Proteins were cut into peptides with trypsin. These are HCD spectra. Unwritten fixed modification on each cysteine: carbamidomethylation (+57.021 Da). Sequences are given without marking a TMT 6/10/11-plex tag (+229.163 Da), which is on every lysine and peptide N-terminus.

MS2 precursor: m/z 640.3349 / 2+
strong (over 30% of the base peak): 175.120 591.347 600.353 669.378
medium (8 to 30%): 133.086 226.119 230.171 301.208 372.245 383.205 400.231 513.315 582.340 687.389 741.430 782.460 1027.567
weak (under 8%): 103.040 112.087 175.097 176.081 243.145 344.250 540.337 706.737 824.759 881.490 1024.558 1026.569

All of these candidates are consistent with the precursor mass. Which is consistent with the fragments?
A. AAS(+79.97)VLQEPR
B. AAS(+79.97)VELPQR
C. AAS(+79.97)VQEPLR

Candidate B, AAS(+79.97)VELPQR.

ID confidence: 0.99
Peak assignments: 112.087 imm R-NH3 | 175.120 y1 | 226.119 int. PQ | 230.171 tag ion | 301.208 b1 | 344.250 a2 | 372.245 b2 | 383.205 y3-NH3 | 400.231 y3 | 513.315 y4 | 540.337 b4-H3PO4 | 591.347 precursor-H3PO4^2+ | 669.378 b5-H3PO4 | 741.430 y6 | 782.460 b6-H3PO4 | 881.490 y8-H3PO4